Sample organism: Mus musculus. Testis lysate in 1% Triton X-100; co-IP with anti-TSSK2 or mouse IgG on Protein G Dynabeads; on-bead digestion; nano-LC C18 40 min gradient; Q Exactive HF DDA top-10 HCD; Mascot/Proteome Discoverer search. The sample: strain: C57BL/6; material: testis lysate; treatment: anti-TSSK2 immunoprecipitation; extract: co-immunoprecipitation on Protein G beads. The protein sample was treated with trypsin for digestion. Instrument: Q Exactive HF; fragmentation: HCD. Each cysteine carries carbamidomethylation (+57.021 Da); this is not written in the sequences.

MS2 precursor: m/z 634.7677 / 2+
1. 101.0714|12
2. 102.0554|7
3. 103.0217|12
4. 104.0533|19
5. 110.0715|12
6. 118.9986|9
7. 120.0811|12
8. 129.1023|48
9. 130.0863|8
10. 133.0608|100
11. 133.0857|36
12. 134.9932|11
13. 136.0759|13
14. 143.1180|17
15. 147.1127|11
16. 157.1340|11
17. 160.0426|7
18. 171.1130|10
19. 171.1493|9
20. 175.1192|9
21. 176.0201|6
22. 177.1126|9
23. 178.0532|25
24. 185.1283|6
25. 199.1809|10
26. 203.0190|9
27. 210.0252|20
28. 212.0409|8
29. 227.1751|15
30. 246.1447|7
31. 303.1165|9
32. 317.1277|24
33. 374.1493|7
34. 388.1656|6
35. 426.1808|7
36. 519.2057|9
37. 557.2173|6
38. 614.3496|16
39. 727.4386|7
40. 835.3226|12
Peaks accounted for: 133.0608 -> y1 +N; 246.1447 -> y2 +I; 317.1277 -> b3 +MGQ; 519.2057 -> b5 +MA; 835.3226 -> b9; 388.1656 -> internal-GQMA; 101.0714 -> immonium Q; 104.0533 -> immonium M
Ranking:
#1 MGQMAMGGAMGIN	probable, 85%
Mods: none
Theoretical neutral mass: 1267.5182 Da
Mass error: +2.1 ppm
Intensity explained: 32%
Bonds covered: 5 of 12
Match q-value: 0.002
Residues whose order the peaks leave open: M1-Q3, M4-A5, M6-A9, M10-G11